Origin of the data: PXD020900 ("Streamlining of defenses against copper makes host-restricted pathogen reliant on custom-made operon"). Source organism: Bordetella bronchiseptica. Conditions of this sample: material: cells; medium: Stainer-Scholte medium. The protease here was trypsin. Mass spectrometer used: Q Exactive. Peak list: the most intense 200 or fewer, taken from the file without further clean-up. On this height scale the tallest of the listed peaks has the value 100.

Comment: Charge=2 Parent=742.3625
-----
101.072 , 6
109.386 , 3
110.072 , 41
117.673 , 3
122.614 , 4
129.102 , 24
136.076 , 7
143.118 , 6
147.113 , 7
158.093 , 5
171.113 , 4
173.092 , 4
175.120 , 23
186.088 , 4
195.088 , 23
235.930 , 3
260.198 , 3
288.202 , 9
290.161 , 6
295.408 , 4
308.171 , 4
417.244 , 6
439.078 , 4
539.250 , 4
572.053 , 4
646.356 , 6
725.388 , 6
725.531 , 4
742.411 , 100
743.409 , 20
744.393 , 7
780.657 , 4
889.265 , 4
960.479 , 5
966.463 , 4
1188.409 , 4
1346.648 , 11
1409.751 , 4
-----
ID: HGLTDTDAQEQIR - high, 99%
Molecular formula: C60H98N20O24; Calculated mass: 1482.7063 Da; Precursor mass error: +2.8 ppm; Bonds covered: 7 of 12; Protein match: Metallo-beta-lactamase domain protein (L490_4774, A0ABR4RG76); Protein positions: 148-160; Species: Bordetella bronchiseptica; Order not shown by the fragments: T4-D5, T6-D7, A8-Q11
Marked peaks: 110.072 imm(H), 195.088 b2, 175.120 y1, 1346.648 y12, 288.202 y2, 744.393 y6, 143.118 GL-CO internal, 101.072 imm(Q), 290.161 b3-H2O, 158.093 y1-NH3, 960.479 y8, 171.113 GL internal, 308.171 b3